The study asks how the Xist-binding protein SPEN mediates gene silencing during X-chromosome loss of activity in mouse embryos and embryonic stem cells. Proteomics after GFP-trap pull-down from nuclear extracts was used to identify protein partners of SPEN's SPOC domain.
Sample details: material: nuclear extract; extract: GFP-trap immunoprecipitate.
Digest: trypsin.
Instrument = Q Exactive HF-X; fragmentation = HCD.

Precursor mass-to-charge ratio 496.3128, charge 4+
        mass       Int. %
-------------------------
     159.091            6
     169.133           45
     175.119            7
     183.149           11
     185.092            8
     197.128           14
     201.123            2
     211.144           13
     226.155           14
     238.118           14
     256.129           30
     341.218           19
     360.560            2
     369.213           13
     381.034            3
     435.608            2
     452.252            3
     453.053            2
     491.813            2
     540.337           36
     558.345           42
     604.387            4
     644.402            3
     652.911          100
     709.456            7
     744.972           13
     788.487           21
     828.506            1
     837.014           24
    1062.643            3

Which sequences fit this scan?
1. LPVPSAIPKPATRVPLIGR 0.99

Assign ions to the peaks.
652.91 y12++; 169.13 PV-CO internal; 558.35 y16+++; 540.34 y10++; 256.13 PSA internal; 837.01 y16++; 788.49 y15++; 197.13 PV internal; 226.16 PK internal; 238.12 PSA-H2O internal; 211.14 b2+; 369.21 PSAI internal; 744.97 y14++; 183.15 a2+; 185.09 PS internal; 709.46 y13++; 175.12 y1+; 604.39 y11++; 452.25 PVPSA internal; 1062.64 y10-NH3+; 644.40 y12-NH3++; 435.61 y12+++; 491.81 y9++; 360.56 y10+++; 828.51 y16-NH3++

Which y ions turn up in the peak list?
y1, y9, y10, y11, y12, y13, y14, y15 and y16.

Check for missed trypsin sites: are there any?
1: after R13.